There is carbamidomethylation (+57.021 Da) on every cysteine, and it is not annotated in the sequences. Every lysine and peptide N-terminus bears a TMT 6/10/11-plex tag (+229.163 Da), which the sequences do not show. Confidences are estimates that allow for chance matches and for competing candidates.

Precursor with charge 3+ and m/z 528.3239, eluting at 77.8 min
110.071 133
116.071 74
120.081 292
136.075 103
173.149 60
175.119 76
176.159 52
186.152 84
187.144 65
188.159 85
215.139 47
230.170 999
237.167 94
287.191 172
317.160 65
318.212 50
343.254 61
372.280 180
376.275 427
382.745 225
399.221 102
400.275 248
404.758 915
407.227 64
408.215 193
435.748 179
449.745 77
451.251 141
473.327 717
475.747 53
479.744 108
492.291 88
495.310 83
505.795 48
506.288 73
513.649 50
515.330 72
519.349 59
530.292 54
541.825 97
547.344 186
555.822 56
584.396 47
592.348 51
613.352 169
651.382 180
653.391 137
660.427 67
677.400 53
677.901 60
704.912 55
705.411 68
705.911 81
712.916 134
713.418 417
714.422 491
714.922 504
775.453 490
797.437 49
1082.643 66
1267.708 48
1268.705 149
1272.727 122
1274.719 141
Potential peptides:
1. GIFLDTIVPK, carrying a sodium ion in place of a proton (+21.982 Da) at an undetermined site [good, 90%]
Protein: Bone morphogenetic protein 1 (BMP1, P13497); Residues: 280-289; Organism: Homo sapiens
Fragment ions:
110.071 133 ?
116.071 74 ?
120.081 292 imm. F
136.075 103 ?
173.149 60 ?
175.119 76 ?
176.159 52 ?
186.152 84 ?
187.144 65 ?
188.159 85 ?
215.139 47 ?
230.170 999 tag ion
237.167 94 y(2)++
287.191 172 b(1)+
317.160 65 ?
318.212 50 ?
343.254 61 ?
372.280 180 a(2)+
376.275 427 y(1)+
382.745 225 ?
399.221 102 ?
400.275 248 b(2)+
404.758 915 ?
407.227 64 ?
408.215 193 ?
435.748 179 ?
449.745 77 ?
451.251 141 ?
473.327 717 y(2)+
475.747 53 ?
479.744 108 ?
492.291 88 ?
495.310 83 ?
505.795 48 ?
506.288 73 ?
513.649 50 ?
515.330 72 ?
519.349 59 a(3)+
530.292 54 ?
541.825 97 ?
547.344 186 b(3)+
555.822 56 ?
584.396 47 ?
592.348 51 y(8)++
613.352 169 ?
651.382 180 ?
653.391 137 ?
660.427 67 b(4)+
677.400 53 ?
677.901 60 ?
704.912 55 ?
705.411 68 ?
705.911 81 ?
712.916 134 ?
713.418 417 ?
714.422 491 ?
714.922 504 ?
775.453 490 ?
797.437 49 b(5)+
1082.643 66 ?
1267.708 48 ?
1268.705 149 ?
1272.727 122 ?
1274.719 141 ?

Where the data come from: Source organism: Homo sapiens. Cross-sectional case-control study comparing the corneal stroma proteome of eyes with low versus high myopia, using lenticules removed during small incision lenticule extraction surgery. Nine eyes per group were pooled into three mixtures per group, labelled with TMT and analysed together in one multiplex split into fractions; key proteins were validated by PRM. Sample conditions: run type: fraction series; material: corneal stroma tissue (surgical lenticule); clinical group: myopia; tmt channels: low myopia (3 pools) and high myopia (3 pools); fraction: fraction 14. Digestion enzyme: trypsin. Instrument used: Q Exactive. Fragmentation used: HCD.